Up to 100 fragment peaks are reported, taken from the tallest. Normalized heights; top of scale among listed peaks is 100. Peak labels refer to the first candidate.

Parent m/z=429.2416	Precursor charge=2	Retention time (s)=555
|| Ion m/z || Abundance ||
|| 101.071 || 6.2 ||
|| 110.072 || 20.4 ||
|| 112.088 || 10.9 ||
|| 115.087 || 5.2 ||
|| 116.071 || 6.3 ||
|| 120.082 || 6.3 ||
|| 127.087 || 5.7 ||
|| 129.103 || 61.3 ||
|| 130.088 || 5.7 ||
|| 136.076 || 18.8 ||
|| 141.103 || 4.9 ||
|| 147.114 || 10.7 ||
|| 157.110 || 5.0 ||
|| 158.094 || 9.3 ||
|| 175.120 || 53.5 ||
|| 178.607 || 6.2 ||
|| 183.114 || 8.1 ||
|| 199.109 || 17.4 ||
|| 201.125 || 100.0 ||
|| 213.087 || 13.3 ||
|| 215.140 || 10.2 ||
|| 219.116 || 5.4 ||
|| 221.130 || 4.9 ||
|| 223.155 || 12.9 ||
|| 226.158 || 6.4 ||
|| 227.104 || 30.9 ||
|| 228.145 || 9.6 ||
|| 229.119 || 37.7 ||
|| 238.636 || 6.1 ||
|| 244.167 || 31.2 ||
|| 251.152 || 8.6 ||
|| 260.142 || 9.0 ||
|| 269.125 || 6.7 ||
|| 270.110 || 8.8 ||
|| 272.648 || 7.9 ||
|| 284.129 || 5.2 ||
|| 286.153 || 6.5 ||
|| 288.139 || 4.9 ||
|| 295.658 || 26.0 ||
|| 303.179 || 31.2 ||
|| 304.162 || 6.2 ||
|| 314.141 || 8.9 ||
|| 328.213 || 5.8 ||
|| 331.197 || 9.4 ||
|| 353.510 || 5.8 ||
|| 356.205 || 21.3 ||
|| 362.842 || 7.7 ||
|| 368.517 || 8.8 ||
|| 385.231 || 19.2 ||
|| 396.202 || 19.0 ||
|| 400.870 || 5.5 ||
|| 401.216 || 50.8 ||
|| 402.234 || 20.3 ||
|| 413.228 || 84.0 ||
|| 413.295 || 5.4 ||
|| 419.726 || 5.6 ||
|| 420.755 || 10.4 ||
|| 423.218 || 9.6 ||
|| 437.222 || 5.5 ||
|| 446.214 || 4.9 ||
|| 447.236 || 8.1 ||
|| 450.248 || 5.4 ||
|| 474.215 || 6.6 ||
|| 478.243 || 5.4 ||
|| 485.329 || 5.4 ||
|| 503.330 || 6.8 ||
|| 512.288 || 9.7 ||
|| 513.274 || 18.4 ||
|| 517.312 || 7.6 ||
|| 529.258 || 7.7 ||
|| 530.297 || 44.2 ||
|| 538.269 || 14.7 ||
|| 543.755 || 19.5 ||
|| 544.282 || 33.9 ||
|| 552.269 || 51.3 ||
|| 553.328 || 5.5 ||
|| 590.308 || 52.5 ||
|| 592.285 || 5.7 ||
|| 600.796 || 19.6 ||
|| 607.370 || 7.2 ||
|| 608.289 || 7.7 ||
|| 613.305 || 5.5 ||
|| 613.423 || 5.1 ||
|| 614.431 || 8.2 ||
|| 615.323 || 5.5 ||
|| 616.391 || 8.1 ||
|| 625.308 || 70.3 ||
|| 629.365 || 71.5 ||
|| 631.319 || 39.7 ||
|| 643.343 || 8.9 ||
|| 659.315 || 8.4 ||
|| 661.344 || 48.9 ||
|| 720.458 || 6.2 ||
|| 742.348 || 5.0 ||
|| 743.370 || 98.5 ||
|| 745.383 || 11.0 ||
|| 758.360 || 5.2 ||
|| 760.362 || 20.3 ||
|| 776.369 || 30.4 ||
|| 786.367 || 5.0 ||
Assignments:
* 147.114 = y1
* 244.167 = y2
* 331.197 = y3
* 402.234 = y4
* 530.297 = y5
* 629.365 = y6
* 229.119 = b2
* 129.103 = y1-H2O
* 130.088 = y1-NH3
* 226.158 = y2-H2O
* 512.288 = y5-H2O
* 513.274 = y5-NH3
* 201.125 = a2
* 101.071 = imm. Q
Top candidate: DLVQASPK
Confidence: very strong, 99%
Runners-up: n/a
Mods: none
Theoretical neutral mass: 856.4654 Da
Precursor error: +3.7 ppm
Cleavages seen: 6 of 7

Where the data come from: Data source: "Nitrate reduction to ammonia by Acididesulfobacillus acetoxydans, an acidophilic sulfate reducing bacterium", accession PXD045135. Sample from Acididesulfobacillus acetoxydans. Conditions of this sample: strain: DSM 29876; material: cells; medium: anoxic basal medium with glycerol and yeast extract; time: mid-exponential phase; treatment: nitrate as electron acceptor (20 mM nitrate). Enzyme used for proteolysis: trypsin. Run on Orbitrap Exploris 480, fragmented with HCD.